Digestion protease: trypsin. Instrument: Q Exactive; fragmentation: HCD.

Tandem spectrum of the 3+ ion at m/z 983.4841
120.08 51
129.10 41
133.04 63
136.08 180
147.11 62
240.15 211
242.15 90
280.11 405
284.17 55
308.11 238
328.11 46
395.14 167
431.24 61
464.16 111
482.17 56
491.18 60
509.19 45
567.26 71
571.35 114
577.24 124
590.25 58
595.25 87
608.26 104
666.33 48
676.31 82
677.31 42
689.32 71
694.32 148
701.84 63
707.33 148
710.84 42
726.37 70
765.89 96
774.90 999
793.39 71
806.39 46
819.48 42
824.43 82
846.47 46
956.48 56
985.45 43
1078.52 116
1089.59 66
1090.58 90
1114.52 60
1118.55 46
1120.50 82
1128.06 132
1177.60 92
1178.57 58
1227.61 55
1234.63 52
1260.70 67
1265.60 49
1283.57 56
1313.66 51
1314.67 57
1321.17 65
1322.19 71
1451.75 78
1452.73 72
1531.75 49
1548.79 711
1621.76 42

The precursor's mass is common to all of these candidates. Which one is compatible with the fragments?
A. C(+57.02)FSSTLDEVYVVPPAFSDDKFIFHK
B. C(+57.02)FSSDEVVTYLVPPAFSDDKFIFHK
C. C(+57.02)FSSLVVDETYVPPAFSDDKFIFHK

The answer is C.

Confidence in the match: very high
Assigned peaks: y13++ 774.90 | y13 1548.79 | a2 280.11 | b2 308.11 | imm(Y) 136.08 | b3 395.14 | b6 694.32 | y19++ 1128.06 | b5-H2O 577.24 | y18++ 1078.52 | b4-H2O 464.16 | y13-H2O++ 765.89 | y20++ 1177.60 | b5 595.25 | b10-H2O 1120.50 | b6-H2O 676.31 | y14++ 824.43 | b7 793.39 | a5 567.26 | y12++ 726.37 | y23++ 1321.17 | a1 133.04 | y1 147.11 | y3 431.24 | b11-H2O 1283.57 | y16++ 956.48 | b4 482.17 | y2 284.17 | imm(F) 120.08 | a6 666.33 | internal-DETY 509.19 | y6 819.48 | y1-H2O 129.10